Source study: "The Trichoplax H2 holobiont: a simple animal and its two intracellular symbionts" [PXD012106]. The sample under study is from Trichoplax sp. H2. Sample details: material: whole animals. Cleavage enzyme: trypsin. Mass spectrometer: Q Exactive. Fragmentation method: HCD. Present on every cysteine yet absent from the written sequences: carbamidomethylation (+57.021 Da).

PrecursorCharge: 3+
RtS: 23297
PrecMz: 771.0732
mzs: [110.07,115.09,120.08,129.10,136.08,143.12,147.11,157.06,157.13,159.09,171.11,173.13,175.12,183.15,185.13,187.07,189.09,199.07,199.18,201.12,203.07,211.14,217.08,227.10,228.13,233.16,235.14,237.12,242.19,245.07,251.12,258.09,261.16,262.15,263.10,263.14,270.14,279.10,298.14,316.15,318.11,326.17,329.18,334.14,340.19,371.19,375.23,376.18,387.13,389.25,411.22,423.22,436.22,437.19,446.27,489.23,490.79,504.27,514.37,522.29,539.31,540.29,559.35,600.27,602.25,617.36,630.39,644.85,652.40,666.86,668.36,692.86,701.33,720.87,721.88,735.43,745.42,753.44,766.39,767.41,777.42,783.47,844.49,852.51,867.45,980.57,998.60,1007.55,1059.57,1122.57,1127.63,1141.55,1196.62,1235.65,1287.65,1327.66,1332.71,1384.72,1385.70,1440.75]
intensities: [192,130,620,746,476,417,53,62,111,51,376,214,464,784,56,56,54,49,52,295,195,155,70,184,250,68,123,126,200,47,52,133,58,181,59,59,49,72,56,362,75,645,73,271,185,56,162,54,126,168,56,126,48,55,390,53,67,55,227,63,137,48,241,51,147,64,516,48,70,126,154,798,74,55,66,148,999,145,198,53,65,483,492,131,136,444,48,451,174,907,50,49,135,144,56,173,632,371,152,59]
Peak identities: 844.49 (y(7)); 175.12 (y(1)); 143.12 (a(2)); 171.11 (b(2)); 110.07 (imm. H); 1059.57 (y(9)); 1327.66 (y(11)); 389.25 (y(3)); 1196.62 (y(10)); 777.42 (y(13)^2); 617.36 (y(5)); 1440.75 (y(12)); 720.87 (y(12)^2); 504.27 (y(4))
Interpretation: VATDEELLIMHSQNLIDTLR
Estimated probability: 90%
Close rivals: -
Monoisotopic mass: 2310.1889 Da
Intensity explained: 14%
Cleavages seen: 11 of 19
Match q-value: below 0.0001
From protein: Histone deacetylase domain-containing protein (TRIADDRAFT_56890, B3RWV4)
Observed mass: 2310.198 Da
Stretches of unproven order: V1-A2, T3-L7, S12-Q13, N14-L15, T18-L19
Probable co-eluting peptide: SDIFDAMFPCESKPGDIIIR/3 at m/z 771.04, with 203.07 (b(2)); 316.15 (b(3)); 514.37 (y(4)); 783.47 (y(7)); 998.60 (y(9)); 1127.63 (y(10)); 1384.72 (y(12))